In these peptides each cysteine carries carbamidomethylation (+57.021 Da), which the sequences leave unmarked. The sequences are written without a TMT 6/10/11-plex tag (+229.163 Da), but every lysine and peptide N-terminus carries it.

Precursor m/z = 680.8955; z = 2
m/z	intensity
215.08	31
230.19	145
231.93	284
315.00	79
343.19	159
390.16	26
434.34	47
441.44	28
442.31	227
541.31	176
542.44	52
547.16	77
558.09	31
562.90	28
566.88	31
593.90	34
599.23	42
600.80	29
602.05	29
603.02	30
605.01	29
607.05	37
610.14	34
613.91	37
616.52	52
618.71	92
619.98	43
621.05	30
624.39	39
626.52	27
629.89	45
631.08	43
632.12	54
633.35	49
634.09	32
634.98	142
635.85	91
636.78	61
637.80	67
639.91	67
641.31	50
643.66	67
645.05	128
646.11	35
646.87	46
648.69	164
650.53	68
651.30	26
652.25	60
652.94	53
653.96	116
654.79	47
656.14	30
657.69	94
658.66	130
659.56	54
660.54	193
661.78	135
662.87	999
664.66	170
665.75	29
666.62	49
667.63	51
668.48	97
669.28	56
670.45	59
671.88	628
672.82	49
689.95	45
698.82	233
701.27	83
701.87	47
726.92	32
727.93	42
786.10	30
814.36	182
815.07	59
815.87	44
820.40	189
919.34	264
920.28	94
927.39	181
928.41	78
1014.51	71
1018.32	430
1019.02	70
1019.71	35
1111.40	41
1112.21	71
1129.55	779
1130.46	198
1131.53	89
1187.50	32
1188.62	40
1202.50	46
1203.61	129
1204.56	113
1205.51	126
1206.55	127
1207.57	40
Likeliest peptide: IVVCIISDGR (prob. 99%)
Formula: C56[13C]4H106N15[15N]O17S | Monoisotopic mass: 1359.7747 Da | Precursor error: +1.3 ppm | Intensity explained: 40% | Bond coverage: 8 of 9 | From protein: Chitin synthase 1 (CHS1, P08004) | Protein's organism: Saccharomyces cerevisiae | Precursor neutral mass: 1359.776 Da | Residues whose order the peaks leave open: G9-R10
Ion assignments:
215.08  y2-NH3
231.93  y2
343.19  b1
442.31  b2
541.31  b3
542.44  b3 M+1
547.16  y5
671.88  precursor-H2O++
701.27  b4
814.36  b5
820.40  y7
919.34  y8
920.28  y8 M+1
927.39  b6
928.41  b6 M+1
1014.51  b7
1018.32  y9
1129.55  b8
1130.46  b8 M+1

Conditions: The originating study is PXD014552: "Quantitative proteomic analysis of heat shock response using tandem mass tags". Origin (species): Saccharomyces cerevisiae. MS2 resolution: low (0.5 m/z tolerance).